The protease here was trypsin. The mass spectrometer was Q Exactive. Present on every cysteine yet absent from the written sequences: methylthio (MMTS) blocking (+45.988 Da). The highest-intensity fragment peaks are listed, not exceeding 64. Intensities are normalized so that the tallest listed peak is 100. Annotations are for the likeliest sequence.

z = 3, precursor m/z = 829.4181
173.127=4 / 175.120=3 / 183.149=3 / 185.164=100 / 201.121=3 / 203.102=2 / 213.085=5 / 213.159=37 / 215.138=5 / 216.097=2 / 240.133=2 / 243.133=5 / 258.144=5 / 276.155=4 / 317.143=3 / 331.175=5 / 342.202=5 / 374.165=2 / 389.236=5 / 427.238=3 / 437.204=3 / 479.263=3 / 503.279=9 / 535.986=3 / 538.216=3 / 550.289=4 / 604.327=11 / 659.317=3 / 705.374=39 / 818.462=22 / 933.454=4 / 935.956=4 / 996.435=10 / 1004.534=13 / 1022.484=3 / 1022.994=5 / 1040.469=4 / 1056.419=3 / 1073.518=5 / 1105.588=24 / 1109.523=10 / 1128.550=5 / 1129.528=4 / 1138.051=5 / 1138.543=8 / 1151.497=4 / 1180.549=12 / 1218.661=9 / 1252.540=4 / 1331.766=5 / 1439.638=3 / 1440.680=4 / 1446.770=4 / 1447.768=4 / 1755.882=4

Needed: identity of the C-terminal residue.
The residue is lysine (K).

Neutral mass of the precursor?
Take the m/z, subtract 1.00728, multiply what remains by 3, and you get 2485.232 Da.

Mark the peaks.
y2	276.16
y3	389.24
y4	503.28
y5	604.33
y6	705.37
y7	818.46
y8	1004.53
y9	1105.59
y10	1218.66
y11	1331.77
y12	1446.77
y15	1755.88
y18^2	1022.48
b2	213.16
b3	342.20
b10	1040.47
y2-H2O	258.14
y20-H2O^2	1128.55
b17-NH3^2	933.45
a2	185.16
TT internal	203.10
LT internal	215.14
TN internal	216.10
IE internal	243.13
TTN internal	317.14
y18^2 isotope	1022.99
y12 isotope	1447.77

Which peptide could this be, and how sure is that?
* VIETSSNN(+0.98)GHDLLTWITTNLEK - strong, 90%